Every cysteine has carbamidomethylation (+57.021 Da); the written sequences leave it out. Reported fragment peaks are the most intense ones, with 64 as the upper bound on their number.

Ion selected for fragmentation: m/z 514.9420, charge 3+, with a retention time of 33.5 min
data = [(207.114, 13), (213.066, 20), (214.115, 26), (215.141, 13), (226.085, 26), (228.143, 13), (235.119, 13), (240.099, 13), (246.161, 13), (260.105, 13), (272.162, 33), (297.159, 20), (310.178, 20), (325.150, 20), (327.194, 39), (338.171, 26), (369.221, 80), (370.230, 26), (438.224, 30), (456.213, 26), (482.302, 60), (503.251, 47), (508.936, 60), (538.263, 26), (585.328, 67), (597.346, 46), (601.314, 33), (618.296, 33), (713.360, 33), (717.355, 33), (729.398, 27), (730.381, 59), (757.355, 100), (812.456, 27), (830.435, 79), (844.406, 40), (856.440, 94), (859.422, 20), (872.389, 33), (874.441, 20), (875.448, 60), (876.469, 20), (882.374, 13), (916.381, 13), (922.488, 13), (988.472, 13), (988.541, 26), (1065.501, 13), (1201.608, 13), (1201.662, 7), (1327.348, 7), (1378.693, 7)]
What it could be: {"QNVNVLEQEKVDK": 0.90}
Mods: none; Mass error: -0.5 ppm; Explained intensity: 20%; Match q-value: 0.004
Labelled peaks: 226.085 [b2-NH3]; 325.150 [b3-NH3]; 438.224 [y7^2]; 456.213 [b4]; 508.936 [precursor-H2O^3]; 538.263 [b5-NH3]; 601.314 [y10^2]; 875.448 [y7]; 988.541 [y8]; 1201.662 [y10]; 1378.693 [b12-H2O]

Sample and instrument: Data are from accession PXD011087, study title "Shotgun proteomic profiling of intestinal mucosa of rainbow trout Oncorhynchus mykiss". Sample origin: Oncorhynchus mykiss. Sample conditions: material: posterior intestinal mucosa; treatment: Yersinia ruckeri biotype 1 (CSF007-82) bath exposure; time: 3 days post exposure; extract: FASP tryptic digest. Digestion was done with trypsin. Acquisition instrument: TripleTOF 5600.